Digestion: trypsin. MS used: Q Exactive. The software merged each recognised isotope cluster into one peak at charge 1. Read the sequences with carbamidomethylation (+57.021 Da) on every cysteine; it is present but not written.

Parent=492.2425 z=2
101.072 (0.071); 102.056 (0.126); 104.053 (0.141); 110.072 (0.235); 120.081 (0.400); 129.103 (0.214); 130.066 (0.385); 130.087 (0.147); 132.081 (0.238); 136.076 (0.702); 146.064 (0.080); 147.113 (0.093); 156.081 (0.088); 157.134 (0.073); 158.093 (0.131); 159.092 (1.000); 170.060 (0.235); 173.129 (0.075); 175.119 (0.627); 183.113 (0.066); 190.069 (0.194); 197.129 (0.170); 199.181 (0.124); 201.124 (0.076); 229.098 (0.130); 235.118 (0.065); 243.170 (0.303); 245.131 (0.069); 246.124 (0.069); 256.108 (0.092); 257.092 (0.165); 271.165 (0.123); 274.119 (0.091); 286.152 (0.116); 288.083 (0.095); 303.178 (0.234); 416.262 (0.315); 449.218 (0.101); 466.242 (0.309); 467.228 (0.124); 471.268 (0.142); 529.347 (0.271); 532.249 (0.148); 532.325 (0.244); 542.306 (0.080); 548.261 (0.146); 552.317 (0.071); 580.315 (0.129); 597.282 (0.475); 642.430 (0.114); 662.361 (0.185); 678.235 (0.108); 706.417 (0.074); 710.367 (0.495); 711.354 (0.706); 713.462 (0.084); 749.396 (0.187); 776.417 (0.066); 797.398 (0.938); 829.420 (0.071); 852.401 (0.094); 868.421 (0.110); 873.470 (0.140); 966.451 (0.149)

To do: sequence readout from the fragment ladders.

For precursor m/z 492.2425 and charge 2+: neutral mass 982.470 Da.

Beginning at water plus a proton (19.018), read the y ions from the C-terminus:
y1 175.119: +156.101 = R
y2 303.178: +128.059 = Q
y3 466.242: +163.064 = Y
y4 597.282: +131.040 = M
y5 710.367: +113.085 = L/I
y6 797.398: +87.031 = S
How far from the last y ion to MH+? 186.08 = W

The spectrum matches WSLMYQR, whose calculated mass is 982.469 Da. These steps cannot tell L from I.

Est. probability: 0.99
Marked peaks: imm(Q) at 101.072, imm(M) at 104.053, imm(Y) at 136.076, y1-NH3 at 158.093, imm(W) at 159.092, internal-SL-CO at 173.129, y1 at 175.119, internal-SL-H2O at 183.113, internal-SL at 201.124, internal-LM at 245.131, a2 at 246.124, b2-H2O at 256.108, b2 at 274.119, y2-NH3 at 286.152, y2 at 303.178, y3-NH3 at 449.218, y3 at 466.242, y4 at 597.282, y5 at 710.367, y6 at 797.398